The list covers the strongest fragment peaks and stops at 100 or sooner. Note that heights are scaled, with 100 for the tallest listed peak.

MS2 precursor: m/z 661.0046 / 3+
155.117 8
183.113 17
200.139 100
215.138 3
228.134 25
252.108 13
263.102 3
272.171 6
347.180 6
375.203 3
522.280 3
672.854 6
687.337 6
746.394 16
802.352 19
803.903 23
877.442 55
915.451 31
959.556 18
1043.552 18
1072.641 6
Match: NLFDFTSLKIDENATPR
Match confidence: secure, 99%
Mods: none | Monoisotopic mass: 1979.9953 Da | Intensity explained: 77% | Backbone bonds with an ion: 8 of 16 | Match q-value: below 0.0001 | Source protein: tRNA-cytidine(32) 2-sulfurtransferase (ttcA, Q88MD2) | Residues: 251-267 | Observed mass: 1979.992 Da | Order not shown by the fragments: N1-L2, T6-L8, I10-D11, E12-T15, P16-R17
Marked peaks:
200.139,a2
228.134,b2
263.102,int(FD)
272.171,y2
375.203,b3
522.280,y9 2+
672.854,y12 2+
687.337,y6
746.394,y13 2+
803.903,y14 2+
877.442,y15 2+
915.451,y8
1043.552,y9

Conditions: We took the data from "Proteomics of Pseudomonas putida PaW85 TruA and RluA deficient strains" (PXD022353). Species sampled: Pseudomonas putida KT2440. Proteins were subjected to digestion with trypsin. The data come from LTQ Orbitrap XL.